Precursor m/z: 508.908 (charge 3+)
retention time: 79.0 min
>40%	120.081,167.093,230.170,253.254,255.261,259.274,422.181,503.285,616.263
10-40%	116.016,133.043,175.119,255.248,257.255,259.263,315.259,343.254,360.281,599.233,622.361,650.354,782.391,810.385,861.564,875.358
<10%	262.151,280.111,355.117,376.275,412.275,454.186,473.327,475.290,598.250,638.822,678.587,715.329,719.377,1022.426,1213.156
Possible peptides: {"[TMT6plex]-LC[Carbamidomethyl]FC[Carbamidomethyl]VH[Carbamidomethyl]C[Carbamidomethyl]SR": "probable"}
PTMs: a TMT 6/10/11-plex tag on the N-terminus, carbamidomethylation on C2, carbamidomethylation on C4, carbamidomethylation on H6 and carbamidomethylation on C7
Molecular formula: C60[13C]4H102N19[15N]O17S3
Explained intensity: 52%
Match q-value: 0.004
From protein: Myticin C isoform k (G3EST5)
Position in protein: 52-60
Organism: Mytilus galloprovincialis
Labelled peaks: 120.081 = Imm-F, 133.043 = Imm-C(cam), 175.119 = y(1), 230.170 = whole tag, 262.151 = y(2), 315.259 = a(1), 343.254 = b(1), 422.181 = y(3), 454.186 = C[Carbamidomethyl]VH[Carbamidomethyl] internal, 475.290 = a(2), 503.285 = b(2), 598.250 = y(4)-H2O, 599.233 = y(4)-NH3, 616.263 = y(4), 622.361 = a(3), 650.354 = b(3), 715.329 = y(5), 782.391 = a(4), 810.385 = b(4), 875.358 = y(6), 1022.426 = y(7)

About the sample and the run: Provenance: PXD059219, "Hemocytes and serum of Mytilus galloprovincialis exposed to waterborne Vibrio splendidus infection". Sample: Mytilus galloprovincialis. Hemolymph pools centrifuged into hemocytes and serum; urea/thiourea/CHAPS lysis, acetone precipitation, TCEP/IAA, trypsin digestion; TMT-10plex labelling (5 control, 5 infected), high-pH reversed-phase fractionation into 8 fractions; nanoLC-MS/MS on LTQ-Orbitrap Elite. Experimental condition: run type: fraction series; material: hemocytes; tmt mix: 5 control and 5 Vibrio splendidus infected pools; fraction: high pH fraction 7. Enzyme: trypsin. Instrument used: LTQ Orbitrap Elite.